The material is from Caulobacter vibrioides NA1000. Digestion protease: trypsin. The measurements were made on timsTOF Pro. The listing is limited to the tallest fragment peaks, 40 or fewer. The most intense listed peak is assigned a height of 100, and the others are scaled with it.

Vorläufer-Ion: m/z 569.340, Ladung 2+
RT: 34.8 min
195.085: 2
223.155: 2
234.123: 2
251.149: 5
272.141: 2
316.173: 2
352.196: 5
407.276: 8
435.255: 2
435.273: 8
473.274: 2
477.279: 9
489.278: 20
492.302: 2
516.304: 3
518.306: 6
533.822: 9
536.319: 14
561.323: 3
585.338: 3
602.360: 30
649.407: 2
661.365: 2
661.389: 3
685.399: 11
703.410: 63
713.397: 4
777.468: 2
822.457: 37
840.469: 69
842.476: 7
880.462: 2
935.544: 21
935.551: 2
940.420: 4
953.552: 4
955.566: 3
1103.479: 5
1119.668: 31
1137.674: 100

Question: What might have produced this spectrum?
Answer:
* ALLHTLGASVR [confident]

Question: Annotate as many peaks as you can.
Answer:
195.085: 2 ?
223.155: 2 LH-CO internal
234.123: 2 ?
251.149: 5 LH internal
272.141: 2 ?
316.173: 2 ?
352.196: 5 LHT internal
407.276: 8 a4
435.255: 2 ?
435.273: 8 b4
473.274: 2 b10-H2O^2
477.279: 9 y9^2
489.278: 20 y5
492.302: 2 ?
516.304: 3 ?
518.306: 6 b5-H2O
533.822: 9 y10^2
536.319: 14 b5
561.323: 3 ?
585.338: 3 y6-NH3
602.360: 30 y6
649.407: 2 b6
661.365: 2 ?
661.389: 3 ?
685.399: 11 y7-H2O
703.410: 63 y7
713.397: 4 ?
777.468: 2 b8
822.457: 37 y8-H2O
840.469: 69 y8
842.476: 7 ?
880.462: 2 ?
935.544: 21 y9-H2O
935.551: 2 ?
940.420: 4 ?
953.552: 4 y9
955.566: 3 ?
1103.479: 5 ?
1119.668: 31 ?
1137.674: 100 precursor

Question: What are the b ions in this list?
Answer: b4, b5, b6 and b8.

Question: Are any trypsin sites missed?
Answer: No.

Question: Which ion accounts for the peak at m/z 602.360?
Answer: It is y6 at m/z 602.360: the last 6 residues (LGASVR), charge 1+.

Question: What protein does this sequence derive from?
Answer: Aspartate carbamoyltransferase catalytic subunit (pyrB, Q9A5K4), residues 196 to 206.